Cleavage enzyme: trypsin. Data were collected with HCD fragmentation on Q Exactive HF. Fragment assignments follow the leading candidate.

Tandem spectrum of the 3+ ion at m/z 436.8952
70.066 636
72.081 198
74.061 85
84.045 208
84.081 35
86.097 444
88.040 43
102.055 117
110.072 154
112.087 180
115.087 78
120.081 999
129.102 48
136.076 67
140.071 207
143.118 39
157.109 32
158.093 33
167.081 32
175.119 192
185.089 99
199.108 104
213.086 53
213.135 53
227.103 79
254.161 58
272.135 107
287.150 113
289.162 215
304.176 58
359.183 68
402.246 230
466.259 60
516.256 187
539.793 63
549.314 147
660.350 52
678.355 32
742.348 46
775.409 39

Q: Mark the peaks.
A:
m/z 70.066: imm P
m/z 74.061: imm T
m/z 84.045: imm E-H2O
m/z 86.097: imm L/I
m/z 102.055: a1+
m/z 112.087: imm R-NH3
m/z 120.081: imm F
m/z 157.109: y1-H2O+
m/z 158.093: y1-NH3+
m/z 175.119: y1+
m/z 199.108: int(PE-CO)
m/z 213.086: b2-H2O+
m/z 227.103: int(PE)
m/z 254.161: int(RP)
m/z 272.135: y2-NH3+
m/z 289.162: y2+
m/z 304.176: int(FR)
m/z 402.246: y3+
m/z 466.259: y7++
m/z 516.256: b4-H2O+
m/z 539.793: y8++
m/z 549.314: y4+
m/z 660.350: y5-H2O+
m/z 678.355: y5+
m/z 742.348: b6-H2O+
m/z 775.409: y6+

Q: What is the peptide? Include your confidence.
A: ETFRPEFINR
Reliability: 99%

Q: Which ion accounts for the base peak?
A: Ion: imm F. m/z: 120.081. Corresponds to the immonium ion of phenylalanine.

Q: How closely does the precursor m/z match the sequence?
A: That is an error of +1.2 ppm, since the calculated m/z is 436.8947.